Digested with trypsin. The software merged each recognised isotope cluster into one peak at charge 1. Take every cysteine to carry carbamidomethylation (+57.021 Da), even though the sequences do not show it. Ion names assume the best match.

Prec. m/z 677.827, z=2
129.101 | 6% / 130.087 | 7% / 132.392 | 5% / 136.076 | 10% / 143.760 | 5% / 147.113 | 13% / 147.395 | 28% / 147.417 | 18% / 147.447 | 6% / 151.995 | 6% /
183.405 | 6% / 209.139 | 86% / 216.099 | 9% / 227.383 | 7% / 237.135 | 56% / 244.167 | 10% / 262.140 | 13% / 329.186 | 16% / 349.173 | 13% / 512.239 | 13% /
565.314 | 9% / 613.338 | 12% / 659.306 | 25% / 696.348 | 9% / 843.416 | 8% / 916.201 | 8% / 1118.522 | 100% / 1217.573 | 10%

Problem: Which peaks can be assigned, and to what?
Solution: y1 +K (147.113), y2 +D (262.140), y3 +S (349.173), y4 +Y (512.239), y5 +F (659.306), y9 (1118.522), y10 +V (1217.573), b2 +HV (237.135), b5 +TNL (565.314), b6 +M (696.348), b7 +F (843.416), y1-H2O (129.101), y1-NH3 (130.087), a2 (209.139), internal TN (216.099), internal TNL (329.186), immonium Y (136.076)

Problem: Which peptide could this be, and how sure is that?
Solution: HVTNLMFYSDK
Confidence: secure, 99%